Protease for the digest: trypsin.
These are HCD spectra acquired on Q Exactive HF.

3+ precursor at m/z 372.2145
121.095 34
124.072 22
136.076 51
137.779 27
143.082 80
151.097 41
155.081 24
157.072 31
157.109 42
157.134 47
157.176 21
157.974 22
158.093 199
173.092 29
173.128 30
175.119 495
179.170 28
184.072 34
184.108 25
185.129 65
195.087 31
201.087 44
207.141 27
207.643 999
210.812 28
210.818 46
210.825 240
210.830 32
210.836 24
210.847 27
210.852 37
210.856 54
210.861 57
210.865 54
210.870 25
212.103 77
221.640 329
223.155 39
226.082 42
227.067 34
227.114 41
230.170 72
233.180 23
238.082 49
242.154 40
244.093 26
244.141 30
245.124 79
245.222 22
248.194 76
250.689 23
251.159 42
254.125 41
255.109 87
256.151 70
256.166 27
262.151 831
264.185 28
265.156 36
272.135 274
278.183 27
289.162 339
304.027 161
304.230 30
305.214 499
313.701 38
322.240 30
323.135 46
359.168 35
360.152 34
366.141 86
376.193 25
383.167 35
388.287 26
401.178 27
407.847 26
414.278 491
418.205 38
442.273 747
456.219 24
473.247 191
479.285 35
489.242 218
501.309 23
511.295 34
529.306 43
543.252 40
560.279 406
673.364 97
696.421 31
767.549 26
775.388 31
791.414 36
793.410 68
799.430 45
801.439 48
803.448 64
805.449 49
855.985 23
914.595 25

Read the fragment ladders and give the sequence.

The precursor m/z of 372.2145 at charge 3+ translates to a neutral mass of 1113.622 Da.

y ions: C-terminus first, starting mass water plus a proton (19.018):
y1 175.119: +156.101 = R
y2 289.162: +114.043 = N
y3 418.205: +129.043 = E
y4 489.242: +71.037 = A
y5 560.279: +71.037 = A
y6 673.364: +113.085 = L/I
The gap from the last y ion to the whole peptide (MH+) is 441.26, which corresponds to H with the terminal +304.21

Sequence matched: (tmtpro)-HLAAENR (theoretical mass 1113.622 Da). The ladders do not distinguish L from I.

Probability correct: 0.99
Labelled peaks: 157.109 y(1)-H2O; 158.093 y(1)-NH3; 175.119 y(1); 221.640 b(1)++; 245.124 y(4)++; 256.166 internal-LAA; 272.135 y(2)-NH3; 278.183 b(2)++; 289.162 y(2); 305.214 whole tag; 313.701 b(3)++; 401.178 y(3)-NH3; 414.278 a(1); 418.205 y(3); 442.273 b(1); 489.242 y(4); 543.252 y(5)-NH3; 560.279 y(5); 673.364 y(6)